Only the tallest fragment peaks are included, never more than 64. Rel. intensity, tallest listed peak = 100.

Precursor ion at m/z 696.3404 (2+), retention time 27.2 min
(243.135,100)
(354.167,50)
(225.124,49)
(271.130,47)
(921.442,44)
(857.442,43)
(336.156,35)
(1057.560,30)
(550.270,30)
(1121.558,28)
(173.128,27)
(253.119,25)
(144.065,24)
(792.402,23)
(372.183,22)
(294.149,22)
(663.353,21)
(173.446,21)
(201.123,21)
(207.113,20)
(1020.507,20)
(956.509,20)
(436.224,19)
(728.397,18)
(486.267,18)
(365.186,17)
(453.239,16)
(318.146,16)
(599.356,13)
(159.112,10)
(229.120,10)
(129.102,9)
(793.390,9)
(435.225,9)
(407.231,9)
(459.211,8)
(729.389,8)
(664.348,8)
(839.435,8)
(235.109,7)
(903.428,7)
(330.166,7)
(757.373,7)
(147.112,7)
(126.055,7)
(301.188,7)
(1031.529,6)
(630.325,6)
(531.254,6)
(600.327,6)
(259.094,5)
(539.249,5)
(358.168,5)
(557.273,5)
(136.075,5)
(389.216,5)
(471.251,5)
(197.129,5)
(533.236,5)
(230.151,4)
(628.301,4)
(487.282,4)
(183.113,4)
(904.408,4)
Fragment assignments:
y1	147.112
y2	294.149
y3	365.186
y4	436.224
y5	550.270
y6	663.353
y7	792.402
y8	921.442
y9	1020.507
y10	1121.558
b2	271.130
b3	372.183
b4	471.251
y1-18	129.102
y2-64	230.151
y3-64	301.188
y5-64	486.267
y5-17	533.236
y6-64	599.356
y7-64	728.397
y8-64	857.442
y8-18	903.428
y8-17	904.408
y9-64	956.509
y10-64	1057.560
b2-18	253.119
b3-18	354.167
b4-18	453.239
a1	144.065
a2	243.135
parent-64^2	664.348
VT-28 internal	173.128
VT-18 internal	183.113
VT internal	201.123
VE internal	229.120
EE internal	259.094
TVE internal	330.166
TVEE internal	459.211
Possible identities:
- (+42.01)-EVTVEEINAAM(+15.99)K | fairly confident, 85%
Monoisotopic mass: 1390.6650 Da
Precursor error: +0.9 ppm
Bonds covered: 10 of 11
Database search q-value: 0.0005
Protein match: Glyceraldehyde-3-phosphate dehydrogenase (gap, D5RAR0)
Taxon: Fusobacterium nucleatum
Neutral mass: 1390.666 Da
Stretches of unproven order: E1-V2

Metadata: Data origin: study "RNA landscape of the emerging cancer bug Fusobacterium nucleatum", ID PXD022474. The biological material was derived from Fusobacterium nucleatum subsp. nucleatum ATCC 23726. The proteins had been digested by trypsin. MS instrument: Orbitrap Fusion | fragmentation: HCD.